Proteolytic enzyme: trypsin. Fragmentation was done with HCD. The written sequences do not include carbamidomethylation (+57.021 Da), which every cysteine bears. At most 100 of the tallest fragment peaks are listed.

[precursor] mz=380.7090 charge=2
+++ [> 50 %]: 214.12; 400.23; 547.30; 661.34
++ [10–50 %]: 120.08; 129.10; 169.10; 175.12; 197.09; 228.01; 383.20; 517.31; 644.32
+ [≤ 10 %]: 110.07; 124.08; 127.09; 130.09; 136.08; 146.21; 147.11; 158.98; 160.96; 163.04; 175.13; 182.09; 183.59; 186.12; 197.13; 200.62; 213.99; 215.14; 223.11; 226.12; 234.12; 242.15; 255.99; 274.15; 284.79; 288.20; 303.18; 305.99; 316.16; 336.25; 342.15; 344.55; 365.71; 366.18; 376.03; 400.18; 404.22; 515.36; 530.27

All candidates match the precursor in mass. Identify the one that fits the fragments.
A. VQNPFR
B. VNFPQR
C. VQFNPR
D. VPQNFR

Select B (VNFPQR). The counts of b and y ions that match are 2 for A, 7 for B, 2 for C and 3 for D.

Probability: 0.99
Labelled peaks: Imm-F 120.08, y1 175.12, a2 186.12, b2-NH3 197.09, b2 214.12, PQ internal 226.12, y4++ 274.15, y2 303.18, y3-NH3 383.20, y3 400.23, y4-NH3 530.27, y4 547.30, y5-NH3 644.32, y5 661.34